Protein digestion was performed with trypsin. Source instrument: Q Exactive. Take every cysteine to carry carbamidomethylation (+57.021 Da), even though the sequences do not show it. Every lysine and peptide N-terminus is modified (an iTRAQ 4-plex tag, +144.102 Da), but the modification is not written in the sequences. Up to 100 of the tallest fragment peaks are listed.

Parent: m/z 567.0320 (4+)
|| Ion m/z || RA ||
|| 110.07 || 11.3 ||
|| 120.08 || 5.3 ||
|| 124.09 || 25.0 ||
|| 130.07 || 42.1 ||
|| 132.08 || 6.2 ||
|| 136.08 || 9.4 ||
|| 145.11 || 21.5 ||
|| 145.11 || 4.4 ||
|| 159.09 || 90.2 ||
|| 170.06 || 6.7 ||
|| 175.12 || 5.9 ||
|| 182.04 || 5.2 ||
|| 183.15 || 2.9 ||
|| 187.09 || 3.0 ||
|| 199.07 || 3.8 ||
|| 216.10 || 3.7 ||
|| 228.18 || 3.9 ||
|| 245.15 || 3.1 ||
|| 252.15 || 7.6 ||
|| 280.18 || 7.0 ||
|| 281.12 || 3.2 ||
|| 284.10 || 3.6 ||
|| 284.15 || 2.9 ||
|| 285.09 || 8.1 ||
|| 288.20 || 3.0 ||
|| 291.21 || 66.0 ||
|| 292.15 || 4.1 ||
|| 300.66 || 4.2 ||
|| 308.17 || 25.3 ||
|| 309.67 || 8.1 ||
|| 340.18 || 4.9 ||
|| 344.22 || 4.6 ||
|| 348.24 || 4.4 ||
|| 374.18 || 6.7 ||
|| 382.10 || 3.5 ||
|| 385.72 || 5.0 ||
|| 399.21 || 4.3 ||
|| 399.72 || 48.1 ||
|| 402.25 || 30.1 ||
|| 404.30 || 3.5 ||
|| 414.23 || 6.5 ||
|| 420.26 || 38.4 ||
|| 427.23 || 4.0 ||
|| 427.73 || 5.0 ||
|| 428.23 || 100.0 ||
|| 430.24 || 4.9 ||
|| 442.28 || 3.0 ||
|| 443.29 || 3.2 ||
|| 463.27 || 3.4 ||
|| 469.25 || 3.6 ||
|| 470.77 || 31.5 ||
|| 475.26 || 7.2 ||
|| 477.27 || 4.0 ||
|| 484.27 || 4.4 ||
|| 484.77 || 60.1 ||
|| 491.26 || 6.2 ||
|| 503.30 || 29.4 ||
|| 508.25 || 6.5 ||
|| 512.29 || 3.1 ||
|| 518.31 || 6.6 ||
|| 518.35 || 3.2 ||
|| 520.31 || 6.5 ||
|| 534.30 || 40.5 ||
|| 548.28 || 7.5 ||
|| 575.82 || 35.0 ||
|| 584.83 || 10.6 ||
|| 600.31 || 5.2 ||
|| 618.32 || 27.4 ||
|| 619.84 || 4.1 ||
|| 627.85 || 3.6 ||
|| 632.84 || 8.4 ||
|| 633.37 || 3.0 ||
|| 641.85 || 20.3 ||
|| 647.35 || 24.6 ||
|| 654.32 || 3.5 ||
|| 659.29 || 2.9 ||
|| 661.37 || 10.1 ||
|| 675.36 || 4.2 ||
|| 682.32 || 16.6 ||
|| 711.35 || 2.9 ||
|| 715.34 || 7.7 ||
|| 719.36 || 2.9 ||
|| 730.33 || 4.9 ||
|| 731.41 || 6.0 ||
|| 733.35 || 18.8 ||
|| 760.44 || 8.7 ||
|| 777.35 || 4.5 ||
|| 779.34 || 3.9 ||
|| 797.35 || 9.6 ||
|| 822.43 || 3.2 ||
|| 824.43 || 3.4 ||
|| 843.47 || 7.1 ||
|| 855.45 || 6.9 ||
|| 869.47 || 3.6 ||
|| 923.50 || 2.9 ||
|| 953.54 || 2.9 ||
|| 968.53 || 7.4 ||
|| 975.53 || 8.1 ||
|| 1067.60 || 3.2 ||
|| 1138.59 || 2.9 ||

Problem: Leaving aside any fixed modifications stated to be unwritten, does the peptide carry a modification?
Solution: Yes. To report: oxidation on M14.

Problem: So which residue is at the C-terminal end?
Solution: The residue is lysine (K).

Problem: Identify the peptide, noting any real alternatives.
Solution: YPIEHGIITNWDDM(+15.99)EK
ID confidence: 99%
Other contenders: none

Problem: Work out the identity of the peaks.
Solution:
m/z 110.07: immonium H
m/z 136.08: immonium Y
m/z 145.11: cleaved tag
m/z 159.09: immonium W
m/z 252.15: y3-CH4SO(2+)
m/z 280.18: a1
m/z 284.15: y3(2+)
m/z 291.21: y1
m/z 308.17: b1
m/z 340.18: internal-PIE
m/z 402.25: y2-H2O
m/z 420.26: y2
m/z 503.30: y3-CH4SO
m/z 518.31: b3
m/z 534.30: b8(2+)
m/z 575.82: b9-H2O(2+)
m/z 584.83: b9(2+)
m/z 618.32: y4-CH4SO
m/z 632.84: b10-H2O(2+)
m/z 641.85: b10(2+)
m/z 647.35: b4
m/z 682.32: y4
m/z 733.35: y5-CH4SO
m/z 779.34: y5-H2O
m/z 797.35: y5
m/z 1067.60: b8

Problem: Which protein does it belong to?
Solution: Actin, alpha skeletal muscle (Acta1, P68134), residues 71 to 86 (not unique: other genes encoding it, 5).

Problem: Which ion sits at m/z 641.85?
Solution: The peak at m/z 641.85 is b10(2+): the first 10 residues (YPIEHGIITN), charge 2+.

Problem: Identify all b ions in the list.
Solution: b1, b3, b4, b8, b9 and b10.